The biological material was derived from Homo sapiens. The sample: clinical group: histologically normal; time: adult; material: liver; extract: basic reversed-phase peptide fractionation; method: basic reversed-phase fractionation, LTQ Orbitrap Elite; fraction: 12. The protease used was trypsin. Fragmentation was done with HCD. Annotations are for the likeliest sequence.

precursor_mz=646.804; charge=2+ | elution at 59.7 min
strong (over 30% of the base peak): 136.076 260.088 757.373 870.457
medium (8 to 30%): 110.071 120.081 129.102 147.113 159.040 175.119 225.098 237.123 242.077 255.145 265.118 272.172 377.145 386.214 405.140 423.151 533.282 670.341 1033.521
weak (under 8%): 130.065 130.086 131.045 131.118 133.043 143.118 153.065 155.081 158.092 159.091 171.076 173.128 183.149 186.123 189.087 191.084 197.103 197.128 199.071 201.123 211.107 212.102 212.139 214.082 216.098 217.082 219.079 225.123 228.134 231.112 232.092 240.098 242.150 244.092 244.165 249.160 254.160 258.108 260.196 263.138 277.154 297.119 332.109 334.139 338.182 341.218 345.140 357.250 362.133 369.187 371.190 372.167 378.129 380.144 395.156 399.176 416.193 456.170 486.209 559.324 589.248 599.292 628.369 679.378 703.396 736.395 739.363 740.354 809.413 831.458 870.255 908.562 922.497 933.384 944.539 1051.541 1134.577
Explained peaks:
175.119 y1
272.172 y2
386.214 y3
533.282 y4
670.341 y5
757.373 y6
870.457 y7
1033.521 y8
1134.577 y9
159.040 b1
260.088 b2
423.151 b3
158.092 y1-17
254.160 y2-18
255.145 y2-17
369.187 y3-17
739.363 y6-18
740.354 y6-17
242.077 b2-18
405.140 b3-18
131.045 a1
232.092 a2
395.156 a3
173.128 internal-LS-28
197.103 internal-SH-28
201.123 internal-LS
212.102 internal-NP
225.098 internal-SH
237.123 internal-TY-28
249.160 internal-YL-28
265.118 internal-TY
277.154 internal-YL
338.182 internal-LSH
372.167 internal-SHF
399.176 internal-HFN
486.209 internal-SHFN
110.071 imm. H
120.081 imm. F
136.076 imm. Y
Putative peptide: (+43.01)-DTYLSHFNPR, 99%
Chemical formula: C57H81N17O18
Calculated mass: 1291.5945 Da
Share of listed intensity explained: 69%
Cleavages seen: 9 of 9
Protein: Nicotinamide N-methyltransferase (NNMT, P40261)
Position in protein: 9-18
Species: Homo sapiens
Precursor neutral mass: 1291.593 Da
Stretches of unproven order: none